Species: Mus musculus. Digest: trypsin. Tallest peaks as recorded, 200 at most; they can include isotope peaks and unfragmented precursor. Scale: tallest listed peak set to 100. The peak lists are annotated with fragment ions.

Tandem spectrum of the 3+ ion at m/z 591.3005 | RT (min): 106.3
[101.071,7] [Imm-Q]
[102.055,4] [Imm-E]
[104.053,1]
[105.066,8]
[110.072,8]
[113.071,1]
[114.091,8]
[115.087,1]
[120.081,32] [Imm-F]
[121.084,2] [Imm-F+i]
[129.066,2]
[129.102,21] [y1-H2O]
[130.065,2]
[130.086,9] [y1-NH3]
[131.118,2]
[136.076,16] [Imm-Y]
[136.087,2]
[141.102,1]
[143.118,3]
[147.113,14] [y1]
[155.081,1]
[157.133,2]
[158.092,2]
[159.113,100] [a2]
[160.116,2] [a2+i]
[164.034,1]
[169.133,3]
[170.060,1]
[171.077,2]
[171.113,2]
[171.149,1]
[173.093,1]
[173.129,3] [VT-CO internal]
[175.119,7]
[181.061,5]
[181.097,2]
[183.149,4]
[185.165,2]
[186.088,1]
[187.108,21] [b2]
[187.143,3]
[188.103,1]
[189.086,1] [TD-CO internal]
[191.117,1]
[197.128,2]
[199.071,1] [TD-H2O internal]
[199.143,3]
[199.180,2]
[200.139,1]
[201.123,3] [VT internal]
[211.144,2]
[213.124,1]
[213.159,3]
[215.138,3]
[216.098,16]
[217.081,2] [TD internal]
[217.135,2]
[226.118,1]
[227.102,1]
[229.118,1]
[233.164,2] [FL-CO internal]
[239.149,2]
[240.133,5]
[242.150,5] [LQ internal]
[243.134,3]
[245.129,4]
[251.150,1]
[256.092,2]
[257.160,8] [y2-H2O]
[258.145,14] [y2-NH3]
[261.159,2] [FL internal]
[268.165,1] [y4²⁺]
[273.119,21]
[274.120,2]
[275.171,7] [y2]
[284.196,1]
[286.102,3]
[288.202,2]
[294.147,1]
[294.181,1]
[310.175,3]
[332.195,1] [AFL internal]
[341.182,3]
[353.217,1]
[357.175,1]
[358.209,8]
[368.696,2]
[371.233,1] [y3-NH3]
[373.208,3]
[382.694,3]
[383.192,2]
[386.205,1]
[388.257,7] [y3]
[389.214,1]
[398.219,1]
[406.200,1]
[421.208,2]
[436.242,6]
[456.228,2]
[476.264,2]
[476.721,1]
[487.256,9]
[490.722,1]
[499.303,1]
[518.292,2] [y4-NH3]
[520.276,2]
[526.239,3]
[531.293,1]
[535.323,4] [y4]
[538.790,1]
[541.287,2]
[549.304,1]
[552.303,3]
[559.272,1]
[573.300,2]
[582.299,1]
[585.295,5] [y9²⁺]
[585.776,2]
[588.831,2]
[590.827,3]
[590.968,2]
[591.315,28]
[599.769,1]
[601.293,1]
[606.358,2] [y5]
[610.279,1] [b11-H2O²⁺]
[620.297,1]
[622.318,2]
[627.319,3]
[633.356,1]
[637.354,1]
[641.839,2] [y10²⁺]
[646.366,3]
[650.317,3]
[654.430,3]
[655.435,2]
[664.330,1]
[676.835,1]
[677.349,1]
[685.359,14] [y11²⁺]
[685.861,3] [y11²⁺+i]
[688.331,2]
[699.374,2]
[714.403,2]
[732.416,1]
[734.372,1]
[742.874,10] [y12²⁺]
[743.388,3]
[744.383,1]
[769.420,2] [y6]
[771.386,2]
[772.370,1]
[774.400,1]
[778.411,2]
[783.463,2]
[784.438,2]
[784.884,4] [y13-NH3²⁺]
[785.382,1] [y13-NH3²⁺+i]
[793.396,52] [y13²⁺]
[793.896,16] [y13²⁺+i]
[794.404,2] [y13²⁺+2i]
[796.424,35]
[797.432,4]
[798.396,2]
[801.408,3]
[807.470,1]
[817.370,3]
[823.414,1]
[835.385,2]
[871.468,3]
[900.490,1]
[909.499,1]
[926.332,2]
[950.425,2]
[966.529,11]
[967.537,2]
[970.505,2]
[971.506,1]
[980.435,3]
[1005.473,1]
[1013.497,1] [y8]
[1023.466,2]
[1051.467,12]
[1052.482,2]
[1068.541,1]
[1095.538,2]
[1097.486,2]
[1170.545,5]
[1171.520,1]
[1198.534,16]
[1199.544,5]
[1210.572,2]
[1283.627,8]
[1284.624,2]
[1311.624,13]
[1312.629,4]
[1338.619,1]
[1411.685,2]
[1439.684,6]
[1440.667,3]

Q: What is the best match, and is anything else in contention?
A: SVTDSIRDEYAFLQK (prob. 0.99)
Apparently also in the isolation window: KSQASGIEVIQLFPEK (3+), giving 373.208 [y3], 520.276 [y4], 633.356 [y5], 801.408 [b8]